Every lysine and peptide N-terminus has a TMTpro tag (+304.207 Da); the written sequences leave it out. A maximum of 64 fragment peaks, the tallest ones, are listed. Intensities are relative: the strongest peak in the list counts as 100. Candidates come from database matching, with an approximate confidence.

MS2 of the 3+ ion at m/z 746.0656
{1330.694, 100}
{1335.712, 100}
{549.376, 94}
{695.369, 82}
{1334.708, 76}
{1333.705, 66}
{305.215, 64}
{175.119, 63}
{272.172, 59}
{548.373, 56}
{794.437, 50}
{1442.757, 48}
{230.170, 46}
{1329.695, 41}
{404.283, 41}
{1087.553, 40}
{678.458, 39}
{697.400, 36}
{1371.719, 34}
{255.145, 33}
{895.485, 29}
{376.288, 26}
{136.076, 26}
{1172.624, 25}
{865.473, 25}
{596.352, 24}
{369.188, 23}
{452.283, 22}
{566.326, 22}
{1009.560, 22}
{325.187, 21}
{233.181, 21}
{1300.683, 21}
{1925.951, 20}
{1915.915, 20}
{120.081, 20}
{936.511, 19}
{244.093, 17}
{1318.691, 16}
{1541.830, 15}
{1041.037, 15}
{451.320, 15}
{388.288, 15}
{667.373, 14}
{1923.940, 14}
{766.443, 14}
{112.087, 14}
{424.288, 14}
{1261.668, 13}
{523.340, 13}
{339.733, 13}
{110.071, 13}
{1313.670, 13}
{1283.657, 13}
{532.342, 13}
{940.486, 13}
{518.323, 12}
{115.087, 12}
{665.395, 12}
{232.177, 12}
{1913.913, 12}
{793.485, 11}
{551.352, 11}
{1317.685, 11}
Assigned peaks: y1 = 175.119, y3 = 678.458, y3++ = 339.733, y4 = 793.485, y6 = 1009.560, y7 = 1172.624, y8 = 1300.683, y9 = 1371.719, y10 = 1442.757, y11 = 1541.830, b1 = 452.283, b2 = 566.326, b3 = 695.369, b4 = 794.437, b5 = 865.473, b6 = 936.511, y8-NH3 = 1283.657, a1 = 424.288, a3 = 667.373, a4 = 766.443, imm(R-NH3) = 112.087, imm(F) = 120.081, imm(Y) = 136.076, intact tag = 305.215
Match: FNEVAAQYSEDKAR
Confidence in the match: 99%
Alternatives: nothing close
Modified residues: only the fixed ones | Molecular formula: C86[13C]14H156N22[15N]4O31 | Precursor mass error: -1.4 ppm | Backbone bonds with an ion: 11 of 13 | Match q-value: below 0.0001 | Protein match: Peptidyl-prolyl cis-trans isomerase NIMA-interacting 4 (PIN4, Q9Y237) | Residues: 64-77 | Protein's organism: Homo sapiens | Stretches of unproven order: S9-E10, K12-A13

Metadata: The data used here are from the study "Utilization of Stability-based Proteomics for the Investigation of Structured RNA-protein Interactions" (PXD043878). The sample was taken from Homo sapiens. Digested with trypsin. Peptides were fragmented with HCD and the spectra were recorded on Orbitrap Exploris 480.